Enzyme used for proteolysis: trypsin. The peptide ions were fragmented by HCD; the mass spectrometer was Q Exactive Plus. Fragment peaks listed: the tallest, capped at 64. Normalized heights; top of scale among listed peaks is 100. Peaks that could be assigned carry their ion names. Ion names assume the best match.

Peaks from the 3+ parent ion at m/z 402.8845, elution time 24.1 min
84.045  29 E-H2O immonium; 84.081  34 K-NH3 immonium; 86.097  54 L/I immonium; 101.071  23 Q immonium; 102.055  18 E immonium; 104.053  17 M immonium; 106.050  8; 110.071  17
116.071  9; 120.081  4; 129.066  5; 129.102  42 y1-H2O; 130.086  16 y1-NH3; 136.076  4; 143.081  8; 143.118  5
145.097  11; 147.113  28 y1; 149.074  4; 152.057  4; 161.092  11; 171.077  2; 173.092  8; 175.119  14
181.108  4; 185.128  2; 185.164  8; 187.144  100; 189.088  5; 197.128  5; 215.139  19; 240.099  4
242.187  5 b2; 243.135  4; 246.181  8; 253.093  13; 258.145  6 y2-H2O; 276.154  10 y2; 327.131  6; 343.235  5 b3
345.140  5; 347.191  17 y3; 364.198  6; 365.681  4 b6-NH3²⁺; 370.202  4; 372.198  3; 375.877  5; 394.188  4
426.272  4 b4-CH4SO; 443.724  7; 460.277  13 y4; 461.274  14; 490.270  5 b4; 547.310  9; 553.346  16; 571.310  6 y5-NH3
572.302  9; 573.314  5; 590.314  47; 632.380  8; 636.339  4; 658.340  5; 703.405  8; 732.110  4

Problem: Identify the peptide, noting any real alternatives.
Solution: KLTM(+15.99)EQIAEK (very strong, 99%)

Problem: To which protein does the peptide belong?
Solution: DNA-directed RNA polymerase II subunit RPB1 (POLR2A, P24928), residues 1225 to 1234.

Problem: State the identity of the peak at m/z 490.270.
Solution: m/z 490.270, ion b4, the first 4 residues (KLTM), charge 1+.